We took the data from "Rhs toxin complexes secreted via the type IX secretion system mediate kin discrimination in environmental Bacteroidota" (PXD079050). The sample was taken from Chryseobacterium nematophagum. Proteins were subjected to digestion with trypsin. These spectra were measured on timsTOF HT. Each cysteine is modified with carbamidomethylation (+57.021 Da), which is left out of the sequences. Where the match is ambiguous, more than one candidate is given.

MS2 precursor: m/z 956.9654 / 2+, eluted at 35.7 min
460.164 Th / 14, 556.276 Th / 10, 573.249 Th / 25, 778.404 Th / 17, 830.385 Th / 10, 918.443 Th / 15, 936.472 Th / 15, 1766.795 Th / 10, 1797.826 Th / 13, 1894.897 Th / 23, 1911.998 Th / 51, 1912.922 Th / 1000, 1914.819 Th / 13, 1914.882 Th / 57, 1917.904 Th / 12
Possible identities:
1) SDEQIKEFGTPELYEK 90%
Elemental formula: C85H129N19O31; Calculated monoisotopic mass: 1911.9102 Da; Error: +3.2 ppm; Explained intensity: 8%; Bond coverage: 6 of 15; Precursor neutral mass: 1911.916 Da; Order not fixed by the main ion series: S1-Q4, K6-E7, G9-T10, P11-E15
Fragment ions:
* 460.164 = b4
* 573.249 = b5
* 778.404 = y6
* 830.385 = b7
* 918.443 = y8-H2O
* 936.472 = y8
* 1766.795 = b15